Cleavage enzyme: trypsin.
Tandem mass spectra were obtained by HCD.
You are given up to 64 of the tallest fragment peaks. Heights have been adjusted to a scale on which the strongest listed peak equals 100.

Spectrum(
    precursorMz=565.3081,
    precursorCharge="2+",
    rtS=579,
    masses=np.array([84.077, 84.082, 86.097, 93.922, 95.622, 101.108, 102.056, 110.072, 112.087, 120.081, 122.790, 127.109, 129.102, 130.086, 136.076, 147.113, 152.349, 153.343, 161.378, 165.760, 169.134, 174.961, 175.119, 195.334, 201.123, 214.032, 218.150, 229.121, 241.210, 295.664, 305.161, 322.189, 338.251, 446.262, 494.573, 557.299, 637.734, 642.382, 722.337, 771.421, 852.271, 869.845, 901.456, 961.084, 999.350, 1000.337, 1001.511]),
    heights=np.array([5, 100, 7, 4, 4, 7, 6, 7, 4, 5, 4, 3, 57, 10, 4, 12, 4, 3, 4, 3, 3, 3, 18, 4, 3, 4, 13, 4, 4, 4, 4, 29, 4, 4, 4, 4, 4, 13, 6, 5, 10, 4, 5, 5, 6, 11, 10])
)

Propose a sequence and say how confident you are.
KTEEPVVEAK
Confidence: secure

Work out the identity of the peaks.
147.11 (y1), 218.15 (y2), 446.26 (y4), 642.38 (y6), 771.42 (y7), 1001.51 (y9), 129.10 (y1-H2O), 130.09 (y1-NH3), 201.12 (y2-NH3), 101.11 (a1), 84.08 (Imm-K-NH3), 102.06 (Imm-E)